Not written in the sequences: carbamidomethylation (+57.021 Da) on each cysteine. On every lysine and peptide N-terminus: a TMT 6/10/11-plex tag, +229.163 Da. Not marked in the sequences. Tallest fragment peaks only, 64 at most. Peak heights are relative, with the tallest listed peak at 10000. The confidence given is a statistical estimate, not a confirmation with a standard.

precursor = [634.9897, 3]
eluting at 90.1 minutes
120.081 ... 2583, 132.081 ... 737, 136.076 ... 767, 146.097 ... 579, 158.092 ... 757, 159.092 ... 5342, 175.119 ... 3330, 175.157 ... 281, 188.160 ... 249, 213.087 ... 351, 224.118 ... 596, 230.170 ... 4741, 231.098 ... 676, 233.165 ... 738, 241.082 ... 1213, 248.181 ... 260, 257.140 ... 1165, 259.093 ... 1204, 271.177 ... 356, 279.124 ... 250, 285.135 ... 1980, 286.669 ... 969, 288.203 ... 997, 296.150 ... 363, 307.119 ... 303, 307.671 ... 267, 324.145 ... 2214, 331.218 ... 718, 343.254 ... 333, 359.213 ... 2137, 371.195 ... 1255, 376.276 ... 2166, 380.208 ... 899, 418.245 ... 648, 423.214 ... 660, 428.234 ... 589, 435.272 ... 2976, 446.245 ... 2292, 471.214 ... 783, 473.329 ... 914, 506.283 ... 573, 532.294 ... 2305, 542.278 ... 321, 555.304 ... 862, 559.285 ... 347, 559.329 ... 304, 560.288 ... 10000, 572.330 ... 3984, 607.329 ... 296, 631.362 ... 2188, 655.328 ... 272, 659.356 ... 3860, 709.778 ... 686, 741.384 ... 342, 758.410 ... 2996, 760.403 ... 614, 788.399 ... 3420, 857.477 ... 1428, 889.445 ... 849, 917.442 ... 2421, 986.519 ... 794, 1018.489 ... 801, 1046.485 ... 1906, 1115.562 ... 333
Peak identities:
175.119: y1
288.203: y2
435.272: y3
572.330: y4
286.669: y4²⁺
758.410: y5
857.477: y6
986.519: y7
1115.562: y8
359.213: b1
446.245: b2
560.288: b3
659.356: b4
788.399: b5
917.442: b6
1046.485: b7
158.092: y1-NH3
271.177: y2-NH3
555.304: y4-NH3
741.384: y5-NH3
371.195: y5-NH3²⁺
428.234: b2-H2O
542.278: b3-H2O
331.218: a1
532.294: a3
631.362: a4
760.403: a5
889.445: a6
1018.489: a7
231.098: internal EE-CO
241.082: internal EE-H2O
257.140: internal HF-CO
259.093: internal EE
285.135: internal HF
296.150: internal WH-CO
324.145: internal WH
423.214: internal VWH
471.214: internal WHF
120.081: imm. F
159.092: imm. W
230.170: cleaved tag
Likeliest peptide: ESNVEEEVWHFLR
ID confidence: very strong, 99%
Formula: C83[13C]4H128N21[15N]O26 | Calculated mass: 1901.9475 Da | Precursor error: -0.1 ppm | Intensity explained: 86% | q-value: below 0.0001 | From protein: Inorganic pyrophosphatase 2, mitochondrial (Ppa2, Q91VM9) | Protein positions: 317-329 | Taxon: Mus musculus | Residues whose order the peaks leave open: none

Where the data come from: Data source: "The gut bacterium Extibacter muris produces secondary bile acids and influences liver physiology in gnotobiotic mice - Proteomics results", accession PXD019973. The material is from Mus musculus. Conditions of this sample: material: liver. Proteolysis was carried out with trypsin. Mass spectrometer: Q Exactive HF.